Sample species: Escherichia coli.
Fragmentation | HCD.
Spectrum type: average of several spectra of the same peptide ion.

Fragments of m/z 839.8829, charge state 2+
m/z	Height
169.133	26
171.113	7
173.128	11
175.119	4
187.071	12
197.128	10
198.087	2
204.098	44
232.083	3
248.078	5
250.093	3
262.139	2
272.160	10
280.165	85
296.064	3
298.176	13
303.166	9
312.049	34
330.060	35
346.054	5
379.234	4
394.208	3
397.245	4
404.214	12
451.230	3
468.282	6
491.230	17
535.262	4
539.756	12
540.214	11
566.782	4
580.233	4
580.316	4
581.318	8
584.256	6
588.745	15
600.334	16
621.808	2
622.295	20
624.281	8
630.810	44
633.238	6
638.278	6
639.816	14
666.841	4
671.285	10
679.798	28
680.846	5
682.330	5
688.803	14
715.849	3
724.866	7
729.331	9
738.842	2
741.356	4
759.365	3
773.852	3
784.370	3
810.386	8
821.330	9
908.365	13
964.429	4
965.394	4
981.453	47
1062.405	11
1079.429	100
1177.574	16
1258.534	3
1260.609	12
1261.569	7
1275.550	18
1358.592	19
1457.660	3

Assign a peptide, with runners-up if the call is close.
  S[+79.9663]QTVHFQGNPVTVAN	95%

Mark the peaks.
169.133: internal PV-CO, 171.113: internal VA, 187.071: y(2)-NH3, 197.128: internal PV, 198.087: b(2)-H3PO4, 204.098: y(2), 272.160: internal TVA, 280.165: internal PVT-H2O, 296.064: b(2), 298.176: internal PVT, 303.166: y(3), 397.245: internal PVTV, 404.214: y(4), 468.282: internal PVTVA, 491.230: b(9)-H3PO4^2, 535.262: b(5)-H3PO4, 539.756: b(10)-H3PO4^2, 540.214: b(9)^2, 580.233: b(10)-NH3^2, 588.745: b(10)^2, 600.334: y(6), 633.238: b(5), 638.278: b(11)^2, 639.816: b(12)-H3PO4^2, 679.798: b(12)-H2O^2, 682.330: b(6)-H3PO4, 688.803: b(12)^2, 724.866: b(14)-H3PO4^2, 729.331: b(13)-H2O^2, 773.852: b(14)^2, 810.386: b(7)-H3PO4, 908.365: b(7), 965.394: b(8), 981.453: b(9)-H3PO4, 1062.405: b(9)-NH3, 1079.429: b(9), 1177.574: b(11)-H3PO4, 1258.534: b(11)-NH3, 1275.550: b(11), 1358.592: b(12)-H2O, 1457.660: b(13)-H2O